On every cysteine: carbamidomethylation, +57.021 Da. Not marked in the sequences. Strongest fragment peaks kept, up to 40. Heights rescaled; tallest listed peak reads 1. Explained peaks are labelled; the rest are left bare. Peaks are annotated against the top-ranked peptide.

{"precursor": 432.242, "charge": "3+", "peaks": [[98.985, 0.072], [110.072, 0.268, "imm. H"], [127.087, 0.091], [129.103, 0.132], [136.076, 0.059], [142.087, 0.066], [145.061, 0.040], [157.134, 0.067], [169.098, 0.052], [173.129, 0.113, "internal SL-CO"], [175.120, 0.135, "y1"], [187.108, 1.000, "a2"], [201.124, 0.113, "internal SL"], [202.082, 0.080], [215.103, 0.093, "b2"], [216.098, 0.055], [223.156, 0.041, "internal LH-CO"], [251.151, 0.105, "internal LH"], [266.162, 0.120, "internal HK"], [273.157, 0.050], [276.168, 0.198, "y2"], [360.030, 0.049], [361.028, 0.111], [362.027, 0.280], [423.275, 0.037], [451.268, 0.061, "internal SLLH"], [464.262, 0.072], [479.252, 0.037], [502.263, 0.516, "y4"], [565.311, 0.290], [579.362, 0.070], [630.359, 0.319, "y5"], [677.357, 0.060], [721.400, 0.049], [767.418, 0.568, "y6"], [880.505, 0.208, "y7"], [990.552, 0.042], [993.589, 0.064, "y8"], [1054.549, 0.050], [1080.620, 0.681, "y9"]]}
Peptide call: DVSLLHKPETR, confident
PTMs: none
Elemental formula: C56H95N17O18
Theoretical neutral mass: 1293.7041 Da
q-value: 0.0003
Order not fixed by the main ion series: D1-V2, P8-E9

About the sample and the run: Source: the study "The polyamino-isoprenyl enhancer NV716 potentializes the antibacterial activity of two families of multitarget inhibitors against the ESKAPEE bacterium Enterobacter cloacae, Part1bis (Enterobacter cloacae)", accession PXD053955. The specimen is from Enterobacter cloacae. Protease used: trypsin. The spectra were recorded on Q Exactive Plus. Fragment m/z values are singly charged equivalents where a charge could be assigned, and as recorded otherwise.